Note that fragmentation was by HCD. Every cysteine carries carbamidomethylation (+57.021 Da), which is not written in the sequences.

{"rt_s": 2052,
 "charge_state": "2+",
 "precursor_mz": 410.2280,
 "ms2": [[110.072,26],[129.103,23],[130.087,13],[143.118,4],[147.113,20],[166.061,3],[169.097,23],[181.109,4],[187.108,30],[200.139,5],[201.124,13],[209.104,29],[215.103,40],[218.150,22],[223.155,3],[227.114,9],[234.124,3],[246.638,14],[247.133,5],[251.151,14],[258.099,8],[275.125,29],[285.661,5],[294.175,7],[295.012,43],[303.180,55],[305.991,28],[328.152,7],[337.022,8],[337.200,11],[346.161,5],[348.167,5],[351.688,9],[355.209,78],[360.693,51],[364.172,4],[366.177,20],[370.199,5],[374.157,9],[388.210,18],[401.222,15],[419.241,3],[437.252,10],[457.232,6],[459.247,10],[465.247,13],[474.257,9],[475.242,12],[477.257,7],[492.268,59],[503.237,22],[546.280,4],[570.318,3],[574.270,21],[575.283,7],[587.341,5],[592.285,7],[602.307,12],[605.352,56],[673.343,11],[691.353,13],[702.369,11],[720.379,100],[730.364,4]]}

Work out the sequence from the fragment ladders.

Neutral mass 818.441 Da (precursor m/z 410.2280, 2+).

The y ladder begins at 19.018 (water plus a proton) and is read from the C-terminus:
y1 147.113: +128.095 = K
y2 218.150: +71.037 = A
y3 355.209: +137.059 = H
y4 492.268: +137.059 = H
y5 605.352: +113.084 = L/I
y6 720.379: +115.027 = D
MH+ - last y ion: 99.07 = V

The b ladder begins at 1.007 (a proton) and is read from the N-terminus:
b2 215.103: +214.096 = a gap that could be D + V
b4 465.247: +250.144 = a gap that could be H + L/I
b5 602.307: +137.060 = H
b6 673.343: +71.036 = A
Step from the final b ion to the whole peptide (MH+ - H2O): 128.10 = K

The peptide matched here is VDLHHAK; its mass is calculated as 818.440 Da. The steps do not tell L from I, so the letters chosen there are not shown by the ladders.

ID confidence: 99%
Labelled peaks: imm H 110.07 | y1-H2O 129.10 | y1-NH3 130.09 | y1 147.11 | internal-HA-CO 181.11 | a2 187.11 | y2-H2O 200.14 | y2-NH3 201.12 | internal-HA 209.10 | b2 215.10 | y2 218.15 | internal-LH-CO 223.16 | y4^2+ 246.64 | internal-LH 251.15 | internal-HH 275.13 | y5^2+ 303.18 | y3-H2O 337.20 | internal-HHA 346.16 | y6-H2O^2+ 351.69 | y3 355.21 | y6^2+ 360.69 | internal-DLH 366.18 | internal-LHH 388.21 | parent-H2O^2+ 401.22 | a4 437.25 | internal-LHHA 459.25 | b4 465.25 | y4-H2O 474.26 | y4-NH3 475.24 | y4 492.27 | internal-DLHH 503.24 | b5 602.31 | y5 605.35 | b6 673.34 | y6-H2O 702.37 | y6 720.38